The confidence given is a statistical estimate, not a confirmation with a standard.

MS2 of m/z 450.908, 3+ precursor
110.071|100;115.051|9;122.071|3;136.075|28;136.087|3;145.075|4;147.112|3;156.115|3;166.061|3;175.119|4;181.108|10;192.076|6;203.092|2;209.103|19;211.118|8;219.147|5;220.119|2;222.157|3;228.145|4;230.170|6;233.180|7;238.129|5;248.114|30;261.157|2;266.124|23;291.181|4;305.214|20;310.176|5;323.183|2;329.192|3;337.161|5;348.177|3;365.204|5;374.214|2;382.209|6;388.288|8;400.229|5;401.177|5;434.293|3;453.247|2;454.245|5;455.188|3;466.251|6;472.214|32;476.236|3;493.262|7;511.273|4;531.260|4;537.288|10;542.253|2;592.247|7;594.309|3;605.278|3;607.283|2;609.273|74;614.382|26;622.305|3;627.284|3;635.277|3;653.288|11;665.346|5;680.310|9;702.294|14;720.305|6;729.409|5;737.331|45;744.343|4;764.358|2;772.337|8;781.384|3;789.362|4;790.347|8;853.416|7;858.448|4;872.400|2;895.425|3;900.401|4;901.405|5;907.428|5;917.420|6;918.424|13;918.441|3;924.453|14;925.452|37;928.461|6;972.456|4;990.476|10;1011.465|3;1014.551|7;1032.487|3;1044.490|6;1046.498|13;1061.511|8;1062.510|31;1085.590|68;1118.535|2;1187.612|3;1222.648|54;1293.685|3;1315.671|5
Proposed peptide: GAHAREDYK(+304.21), probability 0.99
Mods: a TMTpro tag on K9 | Theoretical neutral mass: 1349.7013 Da | Intensity explained: 52% | Backbone bonds with an ion: 8 of 8 | Protein match: Succinate dehydrogenase [ubiquinone] flavoprotein subunit, mitochondrial (Sdha, Q8K2B3) | Position in protein: 590-598 | Order taken from the database: none
Peak annotations:
H immonium	110.07
Y immonium	136.08
AH-CO internal	181.11
AH internal	209.10
AR internal	228.15
a3	238.13
b3-H2O	248.11
b3	266.12
whole tag	305.21
b4	337.16
HAR internal	365.20
RED internal	401.18
y1-NH3	434.29
ARED internal	472.21
b5-NH3	476.24
b5	493.26
a6	594.31
b6-NH3	605.28
y2	614.38
b6	622.31
b7-NH3	720.31
y3	729.41
b7	737.33
y4	858.45
a8	872.40
b8	900.40
y5	1014.55
y6	1085.59
y7	1222.65
y8	1293.69

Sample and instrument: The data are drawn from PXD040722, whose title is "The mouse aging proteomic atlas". Species: Mus musculus. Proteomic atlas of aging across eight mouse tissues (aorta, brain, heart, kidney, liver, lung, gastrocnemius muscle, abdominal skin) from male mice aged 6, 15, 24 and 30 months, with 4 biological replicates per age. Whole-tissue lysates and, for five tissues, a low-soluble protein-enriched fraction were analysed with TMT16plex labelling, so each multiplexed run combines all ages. Sample conditions: strain: C57BL/6J; genotype: wild type; mixed in run: ages 6, 15, 24 and 30 months. For digestion, trypsin was used. Measurements were performed with Orbitrap Fusion Lumos as the instrument.